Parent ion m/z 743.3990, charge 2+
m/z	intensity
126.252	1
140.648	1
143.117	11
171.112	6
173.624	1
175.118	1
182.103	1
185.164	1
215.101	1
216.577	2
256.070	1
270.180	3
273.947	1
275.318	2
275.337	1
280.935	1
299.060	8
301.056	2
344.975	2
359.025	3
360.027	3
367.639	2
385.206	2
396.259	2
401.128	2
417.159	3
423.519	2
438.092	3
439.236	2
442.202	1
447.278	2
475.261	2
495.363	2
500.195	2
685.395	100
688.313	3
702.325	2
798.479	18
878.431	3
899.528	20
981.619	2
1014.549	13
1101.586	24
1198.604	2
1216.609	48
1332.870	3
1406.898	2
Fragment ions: 175.12 [y1] | 475.26 [y4] | 685.40 [y6] | 798.48 [y7] | 899.53 [y8] | 1014.55 [y9] | 1101.59 [y10] | 1216.61 [y11] | 171.11 [b2] | 270.18 [b3] | 385.21 [b4] | 688.31 [b7] | 1198.60 [y11-H2O] | 143.12 [a2] | 215.10 [int VD] | 417.16 [int VDSD]
Rank 1: GLVDSDTLPLNVSR
Match probability: 99%
Modifications: none; Formula: C63H108N18O23; Theoretical neutral mass: 1484.7835 Da; Precursor mass error: -0.0 ppm; Bond coverage: 9 of 13; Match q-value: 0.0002; Stretches of unproven order: G1-L2, P9-L10, N11-S13

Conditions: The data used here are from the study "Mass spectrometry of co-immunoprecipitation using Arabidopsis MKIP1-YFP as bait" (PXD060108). Sample origin: Arabidopsis thaliana. Protein digestion was performed with trypsin. Measurements were performed with Q Exactive as the instrument. Fragment peaks have been charge-reduced to 1+ wherever their charge could be determined.